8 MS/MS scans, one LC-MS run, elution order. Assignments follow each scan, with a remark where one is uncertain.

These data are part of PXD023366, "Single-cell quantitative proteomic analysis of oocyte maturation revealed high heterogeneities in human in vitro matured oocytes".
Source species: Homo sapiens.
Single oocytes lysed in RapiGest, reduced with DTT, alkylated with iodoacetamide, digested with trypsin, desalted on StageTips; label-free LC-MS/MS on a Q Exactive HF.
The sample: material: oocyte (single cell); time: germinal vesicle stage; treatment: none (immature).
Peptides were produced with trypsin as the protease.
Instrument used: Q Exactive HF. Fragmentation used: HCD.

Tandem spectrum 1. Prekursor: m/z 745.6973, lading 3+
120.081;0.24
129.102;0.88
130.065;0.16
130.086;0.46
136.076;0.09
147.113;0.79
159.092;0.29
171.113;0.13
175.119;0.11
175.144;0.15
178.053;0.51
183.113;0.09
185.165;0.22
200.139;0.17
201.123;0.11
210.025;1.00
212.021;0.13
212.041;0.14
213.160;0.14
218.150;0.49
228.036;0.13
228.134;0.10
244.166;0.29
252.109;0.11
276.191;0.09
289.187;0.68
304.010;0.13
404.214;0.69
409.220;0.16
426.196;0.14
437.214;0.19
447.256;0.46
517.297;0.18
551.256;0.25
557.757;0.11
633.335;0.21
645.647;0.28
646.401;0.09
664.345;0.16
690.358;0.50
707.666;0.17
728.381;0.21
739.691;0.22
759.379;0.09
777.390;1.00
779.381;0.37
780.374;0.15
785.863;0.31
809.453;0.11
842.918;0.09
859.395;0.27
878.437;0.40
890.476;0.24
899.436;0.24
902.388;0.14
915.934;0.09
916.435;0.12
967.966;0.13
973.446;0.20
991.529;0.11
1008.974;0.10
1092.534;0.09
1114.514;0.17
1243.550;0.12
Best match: LGEHNIDVLEGNEQFINAAK with an aluminium ion in place of three protons (+23.958 Da) (unlocalised) (probable, 90%)
Taxon: Sus scrofa
Peak annotations:
120.081;0.24 "F immonium"
129.102;0.88 "y1-H2O"
130.065;0.16 "?"
130.086;0.46 "y1-NH3"
136.076;0.09 "?"
147.113;0.79 "y1"
159.092;0.29 "?"
171.113;0.13 "b2"
175.119;0.11 "?"
175.144;0.15 "?"
178.053;0.51 "?"
183.113;0.09 "?"
185.165;0.22 "?"
200.139;0.17 "y2-H2O"
201.123;0.11 "y2-NH3"
210.025;1.00 "?"
212.021;0.13 "?"
212.041;0.14 "?"
213.160;0.14 "?"
218.150;0.49 "y2"
228.036;0.13 "?"
228.134;0.10 "?"
244.166;0.29 "?"
252.109;0.11 "?"
276.191;0.09 "?"
289.187;0.68 "y3"
304.010;0.13 "?"
404.214;0.69 "?"
409.220;0.16 "a4"
426.196;0.14 "?"
437.214;0.19 "b4"
447.256;0.46 "?"
517.297;0.18 "?"
551.256;0.25 "b5"
557.757;0.11 "?"
633.335;0.21 "?"
645.647;0.28 "?"
646.401;0.09 "?"
664.345;0.16 "b6"
690.358;0.50 "?"
707.666;0.17 "?"
728.381;0.21 "?"
739.691;0.22 "precursor-H2O 3+"
759.379;0.09 "?"
777.390;1.00 "?"
779.381;0.37 "?"
780.374;0.15 "?"
785.863;0.31 "?"
809.453;0.11 "?"
842.918;0.09 "y15 2+"
859.395;0.27 "?"
878.437;0.40 "b8"
890.476;0.24 "?"
899.436;0.24 "?"
902.388;0.14 "?"
915.934;0.09 "?"
916.435;0.12 "?"
967.966;0.13 "?"
973.446;0.20 "?"
991.529;0.11 "b9"
1008.974;0.10 "?"
1092.534;0.09 "?"
1114.514;0.17 "?"
1243.550;0.12 "?"

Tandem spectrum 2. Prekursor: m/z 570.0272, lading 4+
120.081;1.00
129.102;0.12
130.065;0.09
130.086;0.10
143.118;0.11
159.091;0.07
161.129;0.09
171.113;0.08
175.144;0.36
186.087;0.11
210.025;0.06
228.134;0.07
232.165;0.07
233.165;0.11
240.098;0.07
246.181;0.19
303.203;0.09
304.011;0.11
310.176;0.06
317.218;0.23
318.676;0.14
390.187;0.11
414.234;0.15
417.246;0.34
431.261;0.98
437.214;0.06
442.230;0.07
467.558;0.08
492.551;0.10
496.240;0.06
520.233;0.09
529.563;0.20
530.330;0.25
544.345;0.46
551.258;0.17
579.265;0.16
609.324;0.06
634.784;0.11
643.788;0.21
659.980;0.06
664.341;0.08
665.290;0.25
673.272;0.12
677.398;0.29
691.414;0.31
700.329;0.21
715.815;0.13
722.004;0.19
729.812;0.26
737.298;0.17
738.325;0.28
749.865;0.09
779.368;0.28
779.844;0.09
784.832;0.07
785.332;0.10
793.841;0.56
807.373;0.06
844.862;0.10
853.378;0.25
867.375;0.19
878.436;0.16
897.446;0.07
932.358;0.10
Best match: LGEHNIKVLEGNEQFINAAK, carrying an iron(III) ion in place of three protons (+52.911 Da) at an undetermined site (uncertain, 40%); something else (uncertain, 60%)
Peak annotations:
120.081;1.00 "F immonium"
129.102;0.12 "y1-H2O"
130.065;0.09 "?"
130.086;0.10 "y1-NH3"
143.118;0.11 "a2"
159.091;0.07 "?"
161.129;0.09 "?"
171.113;0.08 "b2"
175.144;0.36 "?"
186.087;0.11 "?"
210.025;0.06 "?"
228.134;0.07 "?"
232.165;0.07 "?"
233.165;0.11 "?"
240.098;0.07 "?"
246.181;0.19 "?"
303.203;0.09 "?"
304.011;0.11 "?"
310.176;0.06 "?"
317.218;0.23 "?"
318.676;0.14 "?"
390.187;0.11 "?"
414.234;0.15 "?"
417.246;0.34 "?"
431.261;0.98 "?"
437.214;0.06 "b4"
442.230;0.07 "?"
467.558;0.08 "?"
492.551;0.10 "?"
496.240;0.06 "?"
520.233;0.09 "?"
529.563;0.20 "?"
530.330;0.25 "?"
544.345;0.46 "?"
551.258;0.17 "b5"
579.265;0.16 "?"
609.324;0.06 "?"
634.784;0.11 "?"
643.788;0.21 "?"
659.980;0.06 "y17 3+"
664.341;0.08 "b6"
665.290;0.25 "?"
673.272;0.12 "?"
677.398;0.29 "?"
691.414;0.31 "?"
700.329;0.21 "?"
715.815;0.13 "?"
722.004;0.19 "y19 3+"
729.812;0.26 "?"
737.298;0.17 "?"
738.325;0.28 "?"
749.865;0.09 "?"
779.368;0.28 "?"
779.844;0.09 "?"
784.832;0.07 "?"
785.332;0.10 "?"
793.841;0.56 "?"
807.373;0.06 "y14 2+"
844.862;0.10 "?"
853.378;0.25 "?"
867.375;0.19 "?"
878.436;0.16 "?"
897.446;0.07 "?"
932.358;0.10 "?"

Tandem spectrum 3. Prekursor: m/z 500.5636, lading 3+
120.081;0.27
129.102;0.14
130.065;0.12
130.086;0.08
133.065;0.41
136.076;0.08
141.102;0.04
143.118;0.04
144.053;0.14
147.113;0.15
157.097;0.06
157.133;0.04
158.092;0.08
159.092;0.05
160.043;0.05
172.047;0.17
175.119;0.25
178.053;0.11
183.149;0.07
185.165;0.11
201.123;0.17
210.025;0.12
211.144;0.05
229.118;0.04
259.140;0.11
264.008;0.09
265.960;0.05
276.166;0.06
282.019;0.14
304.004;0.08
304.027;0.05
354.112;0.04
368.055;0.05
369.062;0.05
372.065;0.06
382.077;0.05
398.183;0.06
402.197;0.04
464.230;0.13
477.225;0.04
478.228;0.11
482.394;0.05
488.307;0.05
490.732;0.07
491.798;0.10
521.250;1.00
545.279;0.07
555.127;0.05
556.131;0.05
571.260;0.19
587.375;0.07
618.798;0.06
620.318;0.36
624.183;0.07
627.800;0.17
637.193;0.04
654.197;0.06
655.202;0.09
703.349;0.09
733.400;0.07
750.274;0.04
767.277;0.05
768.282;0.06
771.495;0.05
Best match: SDIGEVILVGGMTR with an iron(III) ion in place of three protons (+52.911 Da); the site is not settled (probable, 90%)
Taxon: Homo sapiens
Peak annotations:
120.081;0.27 "?"
129.102;0.14 "?"
130.065;0.12 "?"
130.086;0.08 "?"
133.065;0.41 "?"
136.076;0.08 "?"
141.102;0.04 "?"
143.118;0.04 "?"
144.053;0.14 "?"
147.113;0.15 "?"
157.097;0.06 "?"
157.133;0.04 "?"
158.092;0.08 "y1-NH3"
159.092;0.05 "?"
160.043;0.05 "?"
172.047;0.17 "?"
175.119;0.25 "y1"
178.053;0.11 "?"
183.149;0.07 "?"
185.165;0.11 "?"
201.123;0.17 "?"
210.025;0.12 "?"
211.144;0.05 "?"
229.118;0.04 "?"
259.140;0.11 "y2-NH3"
264.008;0.09 "?"
265.960;0.05 "?"
276.166;0.06 "y2"
282.019;0.14 "?"
304.004;0.08 "?"
304.027;0.05 "?"
354.112;0.04 "?"
368.055;0.05 "?"
369.062;0.05 "b3"
372.065;0.06 "?"
382.077;0.05 "?"
398.183;0.06 "?"
402.197;0.04 "?"
464.230;0.13 "y4"
477.225;0.04 "?"
478.228;0.11 "?"
482.394;0.05 "?"
488.307;0.05 "?"
490.732;0.07 "?"
491.798;0.10 "?"
521.250;1.00 "y5"
545.279;0.07 "?"
555.127;0.05 "b5"
556.131;0.05 "?"
571.260;0.19 "?"
587.375;0.07 "?"
618.798;0.06 "?"
620.318;0.36 "y6"
624.183;0.07 "?"
627.800;0.17 "?"
637.193;0.04 "?"
654.197;0.06 "b6"
655.202;0.09 "?"
703.349;0.09 "?"
733.400;0.07 "y7"
750.274;0.04 "?"
767.277;0.05 "b7"
768.282;0.06 "?"
771.495;0.05 "?"

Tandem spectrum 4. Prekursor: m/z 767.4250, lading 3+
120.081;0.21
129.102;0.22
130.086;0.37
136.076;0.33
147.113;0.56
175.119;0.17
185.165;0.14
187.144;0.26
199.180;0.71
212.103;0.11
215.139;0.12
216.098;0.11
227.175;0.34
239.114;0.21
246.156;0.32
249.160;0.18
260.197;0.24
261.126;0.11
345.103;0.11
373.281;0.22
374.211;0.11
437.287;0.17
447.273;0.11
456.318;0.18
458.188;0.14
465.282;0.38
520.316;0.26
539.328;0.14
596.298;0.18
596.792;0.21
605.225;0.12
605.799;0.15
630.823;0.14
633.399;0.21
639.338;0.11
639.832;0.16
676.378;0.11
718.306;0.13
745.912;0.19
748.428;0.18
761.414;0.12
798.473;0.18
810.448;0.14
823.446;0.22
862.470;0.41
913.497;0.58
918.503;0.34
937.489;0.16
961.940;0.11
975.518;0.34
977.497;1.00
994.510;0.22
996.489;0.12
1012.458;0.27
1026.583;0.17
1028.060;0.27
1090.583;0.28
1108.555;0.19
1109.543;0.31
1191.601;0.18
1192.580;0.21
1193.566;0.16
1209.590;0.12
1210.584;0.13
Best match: unknown

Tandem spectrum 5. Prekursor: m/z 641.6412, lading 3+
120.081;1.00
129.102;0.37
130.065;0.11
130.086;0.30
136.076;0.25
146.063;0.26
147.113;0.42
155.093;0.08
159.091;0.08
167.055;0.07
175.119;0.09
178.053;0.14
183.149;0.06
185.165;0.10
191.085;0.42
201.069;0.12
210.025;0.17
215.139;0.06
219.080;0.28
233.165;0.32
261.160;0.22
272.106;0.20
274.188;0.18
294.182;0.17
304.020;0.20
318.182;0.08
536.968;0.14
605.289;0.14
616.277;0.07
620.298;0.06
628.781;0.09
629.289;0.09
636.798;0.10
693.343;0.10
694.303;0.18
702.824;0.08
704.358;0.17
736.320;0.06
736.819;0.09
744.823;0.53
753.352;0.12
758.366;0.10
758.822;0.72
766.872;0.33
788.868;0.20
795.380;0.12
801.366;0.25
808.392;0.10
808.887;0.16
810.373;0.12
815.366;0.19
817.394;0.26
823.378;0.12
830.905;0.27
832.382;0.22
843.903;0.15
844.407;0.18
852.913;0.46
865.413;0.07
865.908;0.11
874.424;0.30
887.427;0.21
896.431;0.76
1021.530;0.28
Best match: MSATFIGNNTAIQELFK with a potassium ion in place of a proton (+37.956 Da) (unlocalised) (probable, 90%)
Taxon: Homo sapiens
Peak annotations:
120.081;1.00 "F immonium"
129.102;0.37 "y1-H2O"
130.065;0.11 "?"
130.086;0.30 "y1-NH3"
136.076;0.25 "?"
146.063;0.26 "?"
147.113;0.42 "y1"
155.093;0.08 "?"
159.091;0.08 "?"
167.055;0.07 "?"
175.119;0.09 "?"
178.053;0.14 "?"
183.149;0.06 "?"
185.165;0.10 "?"
191.085;0.42 "a2"
201.069;0.12 "b2-H2O"
210.025;0.17 "?"
215.139;0.06 "?"
219.080;0.28 "b2"
233.165;0.32 "int(FI-CO)"
261.160;0.22 "int(FI)"
272.106;0.20 "b3-H2O"
274.188;0.18 "?"
294.182;0.17 "y2"
304.020;0.20 "?"
318.182;0.08 "int(FIG)"
536.968;0.14 "?"
605.289;0.14 "?"
616.277;0.07 "?"
620.298;0.06 "?"
628.781;0.09 "?"
629.289;0.09 "?"
636.798;0.10 "y11 2+"
693.343;0.10 "y12 2+"
694.303;0.18 "?"
702.824;0.08 "?"
704.358;0.17 "?"
736.320;0.06 "?"
736.819;0.09 "?"
744.823;0.53 "?"
753.352;0.12 "?"
758.366;0.10 "y13-NH3 2+"
758.822;0.72 "?"
766.872;0.33 "y13 2+"
788.868;0.20 "?"
795.380;0.12 "?"
801.366;0.25 "?"
808.392;0.10 "y14-H2O 2+"
808.887;0.16 "y14-NH3 2+"
810.373;0.12 "?"
815.366;0.19 "?"
817.394;0.26 "y14 2+"
823.378;0.12 "?"
830.905;0.27 "?"
832.382;0.22 "?"
843.903;0.15 "y15-H2O 2+"
844.407;0.18 "y15-NH3 2+"
852.913;0.46 "y15 2+"
865.413;0.07 "?"
865.908;0.11 "?"
874.424;0.30 "?"
887.427;0.21 "y16-H2O 2+"
896.431;0.76 "y16 2+"
1021.530;0.28 "?"

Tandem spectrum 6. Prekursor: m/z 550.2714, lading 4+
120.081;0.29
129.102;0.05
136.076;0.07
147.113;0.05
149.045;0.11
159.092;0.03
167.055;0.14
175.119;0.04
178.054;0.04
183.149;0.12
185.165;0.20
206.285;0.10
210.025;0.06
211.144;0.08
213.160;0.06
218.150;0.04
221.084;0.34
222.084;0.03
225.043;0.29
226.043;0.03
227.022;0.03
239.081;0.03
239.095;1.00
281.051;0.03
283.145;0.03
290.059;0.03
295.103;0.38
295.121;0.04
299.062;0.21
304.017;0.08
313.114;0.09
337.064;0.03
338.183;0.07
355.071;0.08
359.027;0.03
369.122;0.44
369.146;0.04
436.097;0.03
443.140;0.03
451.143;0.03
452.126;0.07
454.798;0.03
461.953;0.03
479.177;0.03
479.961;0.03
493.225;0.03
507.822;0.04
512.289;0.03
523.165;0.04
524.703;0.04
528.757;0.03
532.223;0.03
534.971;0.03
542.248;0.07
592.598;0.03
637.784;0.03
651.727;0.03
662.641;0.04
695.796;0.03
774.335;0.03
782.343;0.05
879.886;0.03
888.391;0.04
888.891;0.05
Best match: LVPLLDTGDIIIDGGNSEYR and a calcium ion in place of two protons (+37.947 Da), position not fixed by the fragments (uncertain, 40%); something else (uncertain, 60%)
Peak annotations:
120.081;0.29 "?"
129.102;0.05 "?"
136.076;0.07 "Y immonium"
147.113;0.05 "?"
149.045;0.11 "?"
159.092;0.03 "?"
167.055;0.14 "?"
175.119;0.04 "y1"
178.054;0.04 "?"
183.149;0.12 "?"
185.165;0.20 "a2"
206.285;0.10 "?"
210.025;0.06 "?"
211.144;0.08 "?"
213.160;0.06 "b2"
218.150;0.04 "?"
221.084;0.34 "?"
222.084;0.03 "?"
225.043;0.29 "?"
226.043;0.03 "?"
227.022;0.03 "?"
239.081;0.03 "?"
239.095;1.00 "?"
281.051;0.03 "?"
283.145;0.03 "?"
290.059;0.03 "?"
295.103;0.38 "?"
295.121;0.04 "?"
299.062;0.21 "?"
304.017;0.08 "?"
313.114;0.09 "?"
337.064;0.03 "?"
338.183;0.07 "y2"
355.071;0.08 "?"
359.027;0.03 "?"
369.122;0.44 "?"
369.146;0.04 "?"
436.097;0.03 "?"
443.140;0.03 "?"
451.143;0.03 "?"
452.126;0.07 "?"
454.798;0.03 "?"
461.953;0.03 "?"
479.177;0.03 "?"
479.961;0.03 "?"
493.225;0.03 "?"
507.822;0.04 "?"
512.289;0.03 "?"
523.165;0.04 "?"
524.703;0.04 "y9 2+"
528.757;0.03 "?"
532.223;0.03 "?"
534.971;0.03 "?"
542.248;0.07 "?"
592.598;0.03 "?"
637.784;0.03 "y11 2+"
651.727;0.03 "?"
662.641;0.04 "?"
695.796;0.03 "?"
774.335;0.03 "y14 2+"
782.343;0.05 "y7"
879.886;0.03 "y16-NH3 2+"
888.391;0.04 "y16 2+"
888.891;0.05 "y16 2+ 13C"

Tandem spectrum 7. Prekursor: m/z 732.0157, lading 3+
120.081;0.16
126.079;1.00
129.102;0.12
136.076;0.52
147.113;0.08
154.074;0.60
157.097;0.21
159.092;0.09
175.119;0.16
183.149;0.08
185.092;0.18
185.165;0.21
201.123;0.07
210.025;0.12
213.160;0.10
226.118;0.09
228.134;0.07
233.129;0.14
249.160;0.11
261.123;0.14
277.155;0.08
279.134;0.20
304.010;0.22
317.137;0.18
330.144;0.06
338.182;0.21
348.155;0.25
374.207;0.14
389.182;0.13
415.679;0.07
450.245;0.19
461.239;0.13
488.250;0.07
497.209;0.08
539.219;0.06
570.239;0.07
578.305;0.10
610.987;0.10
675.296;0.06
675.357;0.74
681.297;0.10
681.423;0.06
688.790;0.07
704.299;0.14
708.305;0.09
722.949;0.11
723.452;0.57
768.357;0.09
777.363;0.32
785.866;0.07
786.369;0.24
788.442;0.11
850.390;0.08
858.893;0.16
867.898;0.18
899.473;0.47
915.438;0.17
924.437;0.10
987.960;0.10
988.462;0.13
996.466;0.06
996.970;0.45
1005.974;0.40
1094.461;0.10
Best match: SPYLYPLYGLGELPQGFAR plus an iron(III) ion in place of three protons (+52.911 Da), site not determined (probable, 90%)
Peak annotations:
120.081;0.16 "F immonium"
126.079;1.00 "?"
129.102;0.12 "?"
136.076;0.52 "Y immonium"
147.113;0.08 "?"
154.074;0.60 "?"
157.097;0.21 "a2"
159.092;0.09 "?"
175.119;0.16 "y1"
183.149;0.08 "?"
185.092;0.18 "b2"
185.165;0.21 "?"
201.123;0.07 "?"
210.025;0.12 "?"
213.160;0.10 "?"
226.118;0.09 "?"
228.134;0.07 "int(GLG)"
233.129;0.14 "?"
249.160;0.11 "?"
261.123;0.14 "?"
277.155;0.08 "?"
279.134;0.20 "?"
304.010;0.22 "?"
317.137;0.18 "?"
330.144;0.06 "b3-H2O"
338.182;0.21 "y6 2+"
348.155;0.25 "b3"
374.207;0.14 "int(PYL)"
389.182;0.13 "?"
415.679;0.07 "?"
450.245;0.19 "y4"
461.239;0.13 "b4"
488.250;0.07 "?"
497.209;0.08 "?"
539.219;0.06 "?"
570.239;0.07 "?"
578.305;0.10 "y5"
610.987;0.10 "?"
675.296;0.06 "?"
675.357;0.74 "y6"
681.297;0.10 "?"
681.423;0.06 "?"
688.790;0.07 "?"
704.299;0.14 "?"
708.305;0.09 "?"
722.949;0.11 "?"
723.452;0.57 "?"
768.357;0.09 "?"
777.363;0.32 "?"
785.866;0.07 "y14 2+"
786.369;0.24 "?"
788.442;0.11 "y7"
850.390;0.08 "?"
858.893;0.16 "?"
867.898;0.18 "?"
899.473;0.47 "?"
915.438;0.17 "?"
924.437;0.10 "?"
987.960;0.10 "?"
988.462;0.13 "?"
996.466;0.06 "y17-H2O 2+"
996.970;0.45 "?"
1005.974;0.40 "?"
1094.461;0.10 "?"

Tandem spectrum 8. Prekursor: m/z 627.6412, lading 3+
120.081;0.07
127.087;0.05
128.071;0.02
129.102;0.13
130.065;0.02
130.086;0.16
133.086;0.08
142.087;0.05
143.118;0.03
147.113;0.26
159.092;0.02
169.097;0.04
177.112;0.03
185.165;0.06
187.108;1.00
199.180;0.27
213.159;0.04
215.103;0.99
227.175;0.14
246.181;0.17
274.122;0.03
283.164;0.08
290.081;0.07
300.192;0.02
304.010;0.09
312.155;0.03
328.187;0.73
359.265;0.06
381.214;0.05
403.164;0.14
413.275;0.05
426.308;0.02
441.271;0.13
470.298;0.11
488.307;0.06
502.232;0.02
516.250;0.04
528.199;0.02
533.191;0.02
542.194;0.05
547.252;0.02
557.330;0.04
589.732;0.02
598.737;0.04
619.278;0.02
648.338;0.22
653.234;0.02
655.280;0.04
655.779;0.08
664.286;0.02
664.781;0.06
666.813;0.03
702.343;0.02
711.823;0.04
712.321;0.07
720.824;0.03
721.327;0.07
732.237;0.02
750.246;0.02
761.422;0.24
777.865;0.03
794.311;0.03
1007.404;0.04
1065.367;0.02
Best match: DVLILGGGDGGILC(cam)EIVK plus an iron(III) ion in place of three protons (+52.911 Da), site not determined (probable, 90%)
Taxon: Homo sapiens
Peak annotations:
120.081;0.07 "?"
127.087;0.05 "?"
128.071;0.02 "?"
129.102;0.13 "y1-H2O"
130.065;0.02 "?"
130.086;0.16 "y1-NH3"
133.086;0.08 "?"
142.087;0.05 "?"
143.118;0.03 "?"
147.113;0.26 "y1"
159.092;0.02 "?"
169.097;0.04 "?"
177.112;0.03 "?"
185.165;0.06 "int(VL-CO)"
187.108;1.00 "a2"
199.180;0.27 "int(LI-CO)"
213.159;0.04 "int(VL)"
215.103;0.99 "b2"
227.175;0.14 "int(LI)"
246.181;0.17 "y2"
274.122;0.03 "int(LC(cam))"
283.164;0.08 "?"
290.081;0.07 "int(C(cam)E)"
300.192;0.02 "a3"
304.010;0.09 "?"
312.155;0.03 "?"
328.187;0.73 "b3"
359.265;0.06 "y3"
381.214;0.05 "y6 2+"
403.164;0.14 "int(LC(cam)E)"
413.275;0.05 "a4"
426.308;0.02 "?"
441.271;0.13 "b4"
470.298;0.11 "y4-H2O"
488.307;0.06 "y4"
502.232;0.02 "int(C(cam)EIV)"
516.250;0.04 "int(ILC(cam)E)"
528.199;0.02 "?"
533.191;0.02 "?"
542.194;0.05 "?"
547.252;0.02 "?"
557.330;0.04 "?"
589.732;0.02 "?"
598.737;0.04 "?"
619.278;0.02 "?"
648.338;0.22 "y5"
653.234;0.02 "?"
655.280;0.04 "y13-H2O 2+"
655.779;0.08 "?"
664.286;0.02 "y13 2+"
664.781;0.06 "?"
666.813;0.03 "?"
702.343;0.02 "?"
711.823;0.04 "y14-H2O 2+"
712.321;0.07 "?"
720.824;0.03 "y14 2+"
721.327;0.07 "?"
732.237;0.02 "?"
750.246;0.02 "?"
761.422;0.24 "y6"
777.865;0.03 "?"
794.311;0.03 "?"
1007.404;0.04 "b11"
1065.367;0.02 "?"